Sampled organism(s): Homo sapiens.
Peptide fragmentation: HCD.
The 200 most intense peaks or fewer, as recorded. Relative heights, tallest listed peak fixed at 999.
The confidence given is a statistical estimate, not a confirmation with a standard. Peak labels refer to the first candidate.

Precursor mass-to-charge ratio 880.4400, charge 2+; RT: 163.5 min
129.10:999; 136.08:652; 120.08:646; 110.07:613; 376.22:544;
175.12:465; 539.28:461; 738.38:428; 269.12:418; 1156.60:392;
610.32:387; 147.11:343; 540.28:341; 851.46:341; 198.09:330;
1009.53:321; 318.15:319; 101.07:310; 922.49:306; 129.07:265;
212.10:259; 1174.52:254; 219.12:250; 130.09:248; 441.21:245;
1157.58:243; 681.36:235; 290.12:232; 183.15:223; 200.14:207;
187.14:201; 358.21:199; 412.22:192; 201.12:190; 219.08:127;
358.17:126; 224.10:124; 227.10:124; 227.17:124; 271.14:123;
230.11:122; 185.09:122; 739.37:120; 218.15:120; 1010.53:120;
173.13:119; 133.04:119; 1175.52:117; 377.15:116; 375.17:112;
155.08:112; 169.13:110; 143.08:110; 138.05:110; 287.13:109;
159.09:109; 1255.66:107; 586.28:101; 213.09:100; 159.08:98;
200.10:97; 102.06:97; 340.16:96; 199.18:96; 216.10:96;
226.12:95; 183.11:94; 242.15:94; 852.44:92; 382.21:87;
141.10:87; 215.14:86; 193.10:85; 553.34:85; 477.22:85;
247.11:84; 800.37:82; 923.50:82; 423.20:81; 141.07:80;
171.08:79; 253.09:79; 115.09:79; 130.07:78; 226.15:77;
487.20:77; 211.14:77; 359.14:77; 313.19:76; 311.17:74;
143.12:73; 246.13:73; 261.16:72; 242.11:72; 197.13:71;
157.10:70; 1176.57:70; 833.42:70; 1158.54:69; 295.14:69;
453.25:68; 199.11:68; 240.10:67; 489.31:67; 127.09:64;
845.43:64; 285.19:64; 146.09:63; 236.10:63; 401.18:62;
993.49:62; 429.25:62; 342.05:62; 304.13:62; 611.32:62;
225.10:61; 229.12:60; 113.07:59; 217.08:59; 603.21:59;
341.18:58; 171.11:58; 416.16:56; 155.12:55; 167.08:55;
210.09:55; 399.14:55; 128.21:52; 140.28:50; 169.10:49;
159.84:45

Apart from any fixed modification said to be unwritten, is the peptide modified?
Yes, it has oxidation on M6.

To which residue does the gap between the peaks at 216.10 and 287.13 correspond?
Observed 71.03, residue mass 71.04, matched to alanine (A).

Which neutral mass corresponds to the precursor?
Mass (neutral) 1758.865 Da, computed as (m/z − 1.00728) × 2.

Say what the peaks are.
a2 at 101.07 | int AA-CO at 115.09 | Imm-F at 120.08 | b2 at 129.07 | y1-H2O at 129.10 | y1-NH3 at 130.09 | Imm-Y at 136.08 | int AS-H2O at 141.07 | int AA at 143.08 | int LG-CO at 143.12 | y1 at 147.11 | int AS at 159.08 | int LG at 171.11 | b3-H2O at 198.09 | int GAA at 200.10 | y2-H2O at 200.14 | y2-NH3 at 201.12 | int ASA-H2O at 212.10 | b3 at 216.10 | y2 at 218.15 | int AM[+15.9949] at 219.08 | int M[+15.9949]V-CO at 219.12 | int ASA at 230.11 | int ALG at 242.15 | int M[+15.9949]V at 247.11 | b4-H2O at 269.12 | b4 at 287.13 | int AAM[+15.9949] at 290.12 | int ALGA at 313.19 | int AM[+15.9949]V at 318.15 | b5-H2O at 340.16 | b5 at 358.17 | y4-H2O at 358.21 | y4 at 376.22 | int SAAM[+15.9949] at 377.15 | b6-CH4SO at 441.21 | b6-H2O at 487.20 | y5 at 539.28 | b7-CH4SO at 540.28 | y6 at 610.32 | y6 isotope at 611.32 | y7 at 681.36 | y8 at 738.38 | y9 at 851.46 | y10 at 922.49 | y10 isotope at 923.50 | y11 at 1009.53 | y11 isotope at 1010.53 | y12 at 1156.60 | y13 at 1255.66

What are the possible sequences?
GASAAM[+15.9949]VFSALGAAYGTAK
P(correct): 0.99
Other candidates: n/a

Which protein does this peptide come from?
V-type proton ATPase 16 kDa proteolipid subunit c (ATP6V0C, P27449), residues 18 to 36.